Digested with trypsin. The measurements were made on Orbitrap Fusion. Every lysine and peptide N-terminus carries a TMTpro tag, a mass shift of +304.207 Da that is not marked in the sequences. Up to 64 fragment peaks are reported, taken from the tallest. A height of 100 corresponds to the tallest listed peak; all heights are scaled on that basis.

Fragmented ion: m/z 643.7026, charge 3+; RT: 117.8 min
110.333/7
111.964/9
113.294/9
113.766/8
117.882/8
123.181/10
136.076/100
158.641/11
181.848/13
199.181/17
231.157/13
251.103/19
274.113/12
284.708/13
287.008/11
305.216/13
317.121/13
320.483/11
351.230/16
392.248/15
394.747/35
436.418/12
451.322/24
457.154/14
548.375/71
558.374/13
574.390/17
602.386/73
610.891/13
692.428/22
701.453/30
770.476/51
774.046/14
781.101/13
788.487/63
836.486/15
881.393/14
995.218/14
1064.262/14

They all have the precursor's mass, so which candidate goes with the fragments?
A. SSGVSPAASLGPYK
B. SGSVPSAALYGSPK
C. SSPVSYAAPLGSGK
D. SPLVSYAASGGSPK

The answer is D. Counting the matched b and y ions gives 2 for A, 4 for B, 2 for C and 8 for D.

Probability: 0.99
Assigned peaks:
| m/z | ion |
|---|---|
| 451.32 | y1 |
| 548.38 | y2 |
| 692.43 | y4 |
| 836.49 | y6 |
| 392.25 | b1 |
| 602.39 | b3 |
| 701.45 | b4 |
| 788.49 | b5 |
| 770.48 | b5-H2O |
| 574.39 | a3 |
| 251.10 | int SY |
| 136.08 | Imm-Y |
| 305.22 | intact tag |